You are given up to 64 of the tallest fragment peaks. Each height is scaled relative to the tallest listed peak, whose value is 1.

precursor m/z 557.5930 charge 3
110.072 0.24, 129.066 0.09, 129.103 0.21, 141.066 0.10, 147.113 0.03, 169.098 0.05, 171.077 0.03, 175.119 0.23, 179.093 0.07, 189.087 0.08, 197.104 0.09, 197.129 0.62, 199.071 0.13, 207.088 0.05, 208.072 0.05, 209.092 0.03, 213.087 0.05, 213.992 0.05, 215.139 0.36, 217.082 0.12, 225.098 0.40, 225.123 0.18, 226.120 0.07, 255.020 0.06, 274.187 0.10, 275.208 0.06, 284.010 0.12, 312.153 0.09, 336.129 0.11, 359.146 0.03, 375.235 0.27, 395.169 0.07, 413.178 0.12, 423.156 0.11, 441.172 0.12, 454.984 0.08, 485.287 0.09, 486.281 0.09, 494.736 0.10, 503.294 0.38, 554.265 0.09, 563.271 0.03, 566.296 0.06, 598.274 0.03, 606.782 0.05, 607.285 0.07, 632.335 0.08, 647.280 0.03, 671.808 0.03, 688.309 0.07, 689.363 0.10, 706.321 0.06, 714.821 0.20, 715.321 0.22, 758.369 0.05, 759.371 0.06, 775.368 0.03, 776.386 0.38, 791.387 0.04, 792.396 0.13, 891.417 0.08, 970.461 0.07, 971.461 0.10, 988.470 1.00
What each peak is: 175.12 y1 +R | 274.19 y2 +V | 375.24 y3 +T | 503.29 y4 +Q | 632.34 y5 +E | 689.36 y6 +G | 776.39 y7 +S | 891.42 y8 +D | 988.47 y9 +P | 494.74 y9^2 | 563.27 y10^2 +H | 606.78 y11^2 +S | 714.82 y13^2 +SE | 485.29 y4-H2O | 759.37 y7-NH3 | 970.46 y9-H2O | 554.27 y10-H2O^2 | 598.27 y11-NH3^2 | 225.12 b2-H2O | 312.15 b3-H2O | 215.14 a2 | 189.09 internal-SE-CO | 197.10 internal-SH-CO | 199.07 internal-SE-H2O | 207.09 internal-SH-H2O | 213.09 internal-PD | 217.08 internal-SE | 225.10 internal-SH | 441.17 internal-SESH | 110.07 Imm-H | 607.29 y11^2 M+1 | 715.32 y13^2 M+1
Peptide call: ELSESHPDSGEQTVR - confident
Mods: none; Theoretical neutral mass: 1669.7544 Da; From protein: Platelet-derived growth factor receptor beta (PDGFRB, P09619); Position in protein: 421-435; Protein's organism: Homo sapiens; Order not shown by the fragments: E1-L2, S3-E4

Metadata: The sample was prepared from Homo sapiens. Spectra were acquired by HCD fragmentation.